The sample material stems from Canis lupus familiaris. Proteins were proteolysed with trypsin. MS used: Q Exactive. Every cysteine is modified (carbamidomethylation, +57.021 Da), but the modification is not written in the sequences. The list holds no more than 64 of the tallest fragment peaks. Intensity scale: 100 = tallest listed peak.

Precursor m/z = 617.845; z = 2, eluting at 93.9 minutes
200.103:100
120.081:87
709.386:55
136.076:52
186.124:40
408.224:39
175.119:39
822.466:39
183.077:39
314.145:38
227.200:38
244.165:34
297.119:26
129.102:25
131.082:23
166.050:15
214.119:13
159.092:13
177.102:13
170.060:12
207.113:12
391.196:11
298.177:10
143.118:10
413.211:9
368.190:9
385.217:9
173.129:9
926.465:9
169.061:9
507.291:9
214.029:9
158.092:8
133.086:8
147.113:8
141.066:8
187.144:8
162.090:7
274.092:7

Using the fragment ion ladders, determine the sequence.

A neutral mass of 1233.675 Da follows from the precursor at m/z 617.845 with charge 2+.

The y series goes from the C-terminus, and its starting value is water plus a proton (19.018):
y1 147.113: +128.095 = K
y3 408.224: +261.111 = possibly F + N (order not shown)
y4 507.291: +99.067 = V
y6 709.386: +202.095 = possibly A + M, or T + T (order not shown)
y7 822.466: +113.080 = L/I
Step from the final y ion to the whole peptide (MH+): 412.22 = an unassigned stretch

In the b series, reading runs from the N-terminus and begins at a proton (1.007):
b2 200.103: +199.096 = possibly A + Q (order not shown)
b3 314.145: +114.042 = N
b4 413.211: +99.066 = V

Partial sequence: [gap 199.096]NVL[gap 202.095]V[gap 261.111]K. L = Leu or Ile.

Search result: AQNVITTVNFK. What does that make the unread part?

AQ weighs 199.096, for the gap of 199.096.
TT weighs 202.095, for the gap of 202.095.
NF weighs 261.111, for the gap of 261.111.
Total: 1233.672 Da calculated, 1233.675 Da from the precursor.

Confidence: 99%
What each peak is: 120.081 (Imm-F) | 129.102 (y1-18) | 147.113 (y1) | 183.077 (b2-17) | 186.124 (internal-NV-28) | 200.103 (b2) | 214.119 (internal-NV) | 297.119 (b3-17) | 314.145 (b3) | 385.217 (a4) | 391.196 (y3-17) | 408.224 (y3) | 413.211 (b4) | 507.291 (y4) | 709.386 (y6) | 822.466 (y7)